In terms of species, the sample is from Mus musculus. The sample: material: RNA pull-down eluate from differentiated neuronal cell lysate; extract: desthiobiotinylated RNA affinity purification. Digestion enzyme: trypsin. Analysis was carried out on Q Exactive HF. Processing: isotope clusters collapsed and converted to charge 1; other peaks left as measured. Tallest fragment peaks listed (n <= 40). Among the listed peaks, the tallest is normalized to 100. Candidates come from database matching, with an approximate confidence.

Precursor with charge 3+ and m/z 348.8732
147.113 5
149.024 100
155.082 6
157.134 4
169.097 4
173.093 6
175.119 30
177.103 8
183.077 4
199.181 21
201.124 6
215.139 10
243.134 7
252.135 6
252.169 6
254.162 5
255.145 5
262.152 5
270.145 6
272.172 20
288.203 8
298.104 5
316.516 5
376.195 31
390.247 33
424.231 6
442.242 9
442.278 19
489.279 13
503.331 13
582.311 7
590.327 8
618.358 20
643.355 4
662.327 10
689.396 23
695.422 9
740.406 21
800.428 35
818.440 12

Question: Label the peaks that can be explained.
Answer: 800.43 = y7-H2O, 390.25 = y3, 175.12 = y1, 689.40 = y6, 199.18 = a2, 618.36 = y5, 503.33 = y4, 818.44 = y7, 252.17 = y4^2

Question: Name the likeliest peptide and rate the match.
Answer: LIEADISKR (99%)

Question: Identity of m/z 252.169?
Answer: The peak at m/z 252.169 is y4^2: the last 4 residues (ISKR), charge 2+.

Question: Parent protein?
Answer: CDK5 regulatory subunit-associated protein 3 (Cdk5rap3, Q99LM2), residues 482 to 490.

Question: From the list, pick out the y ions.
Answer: y1, y3, y4, y5, y6 and y7.

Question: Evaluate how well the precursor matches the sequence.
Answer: A theoretical m/z of 348.8731 puts the error at +0.2 ppm.